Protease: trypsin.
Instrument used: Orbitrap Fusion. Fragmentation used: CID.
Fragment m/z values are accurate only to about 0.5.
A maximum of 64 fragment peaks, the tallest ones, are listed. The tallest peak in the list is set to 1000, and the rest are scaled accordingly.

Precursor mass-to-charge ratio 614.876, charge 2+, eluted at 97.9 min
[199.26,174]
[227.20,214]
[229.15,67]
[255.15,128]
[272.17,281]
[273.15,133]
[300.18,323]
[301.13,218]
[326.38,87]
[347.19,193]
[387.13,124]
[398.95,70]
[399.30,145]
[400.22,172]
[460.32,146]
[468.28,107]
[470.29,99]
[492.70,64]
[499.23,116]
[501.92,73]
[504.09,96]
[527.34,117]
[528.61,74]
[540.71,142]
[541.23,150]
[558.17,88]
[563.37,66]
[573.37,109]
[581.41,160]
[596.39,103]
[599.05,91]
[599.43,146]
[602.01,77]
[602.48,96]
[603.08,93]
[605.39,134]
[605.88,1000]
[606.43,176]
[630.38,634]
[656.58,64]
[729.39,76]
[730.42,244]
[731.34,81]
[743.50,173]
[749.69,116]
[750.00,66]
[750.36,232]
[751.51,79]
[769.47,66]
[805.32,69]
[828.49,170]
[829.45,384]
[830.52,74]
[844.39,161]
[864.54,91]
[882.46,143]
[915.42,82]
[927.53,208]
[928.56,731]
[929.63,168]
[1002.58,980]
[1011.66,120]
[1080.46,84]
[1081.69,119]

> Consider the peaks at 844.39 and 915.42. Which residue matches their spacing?
gap=71.03; residue=alanine (A); residue mass=71.04

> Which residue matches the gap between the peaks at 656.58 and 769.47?
Gap: 112.89 | Match: leucine or isoleucine (L/I) | Residue mass: 113.08

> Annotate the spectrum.
a2 = 199.26; b2 = 227.20; y3 = 347.19; y4 = 460.32; b5-H2O = 468.28; y10-H2O++ = 492.70; y10++ = 501.92; y5 = 573.37; b6-H2O = 581.41; b6 = 599.43; parent-H2O++ = 605.88; y6 = 630.38; b7 = 656.58; y7 = 743.50; b8 = 769.47; y8 = 844.39; b9-H2O = 864.54; b9 = 882.46; y9 = 915.42; y10 = 1002.58; b10 = 1011.66

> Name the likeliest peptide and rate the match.
LLSATLGLLEAK
P(correct): 0.99
Close rivals: none